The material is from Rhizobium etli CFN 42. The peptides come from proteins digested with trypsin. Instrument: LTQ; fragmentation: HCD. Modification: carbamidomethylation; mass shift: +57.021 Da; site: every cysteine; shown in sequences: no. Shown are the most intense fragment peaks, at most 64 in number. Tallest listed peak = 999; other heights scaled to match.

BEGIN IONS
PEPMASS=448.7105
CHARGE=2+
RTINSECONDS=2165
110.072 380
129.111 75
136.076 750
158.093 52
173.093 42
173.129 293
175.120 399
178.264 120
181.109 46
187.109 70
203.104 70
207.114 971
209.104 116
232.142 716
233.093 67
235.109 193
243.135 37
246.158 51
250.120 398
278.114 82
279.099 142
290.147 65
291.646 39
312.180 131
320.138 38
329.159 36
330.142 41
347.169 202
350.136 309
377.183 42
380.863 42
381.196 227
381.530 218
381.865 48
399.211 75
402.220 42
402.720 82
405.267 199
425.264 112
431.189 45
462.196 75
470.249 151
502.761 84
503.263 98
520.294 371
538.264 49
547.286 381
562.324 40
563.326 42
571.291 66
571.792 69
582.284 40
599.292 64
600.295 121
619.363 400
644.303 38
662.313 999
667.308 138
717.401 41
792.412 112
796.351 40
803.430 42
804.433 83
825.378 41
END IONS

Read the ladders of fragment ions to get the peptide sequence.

Precursor record: m/z 448.7105 | charge 2+ | neutral mass 895.406 Da.

y-ion ladder, read starting at the C-terminus, from H2O plus a proton (19.018):
y1 175.120: +156.102 = R
y2 232.142: +57.022 = G
y3 347.169: +115.027 = a gap consistent with D
y5 547.286: +200.117 = a gap consistent with L/I + S, or T + V
y6 662.313: +115.027 = D
y7 825.378: +163.065 = Y
Delta (MH+ - last y): 71.04 = A

Reading the b ions from the N-terminus, with a proton (1.007) as the start:
b2 235.109: +234.102 = a gap consistent with A + Y, or F + S, or H + P
b3 350.136: +115.027 = D

What the steps support is AYD(200.117 Da)(115.027 Da)GR; they leave the rest open.

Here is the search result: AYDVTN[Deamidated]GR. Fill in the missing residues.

200.117: VT, 200.116 by calculation
115.027: N[Deamidated], 115.027 by calculation
Its calculated mass is 895.404 Da, and the precursor gives 895.406.

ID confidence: 99%
Fragment matches:
ion	m/z
Y immonium	136.076
y1-NH3	158.093
y1	175.120
a2	207.114
y2	232.142
b2	235.109
YD internal	279.099
y3-H2O	329.159
y3-NH3	330.142
y3	347.169
b3	350.136
y5	547.286
y6-H2O	644.303
y6	662.313
y7	825.378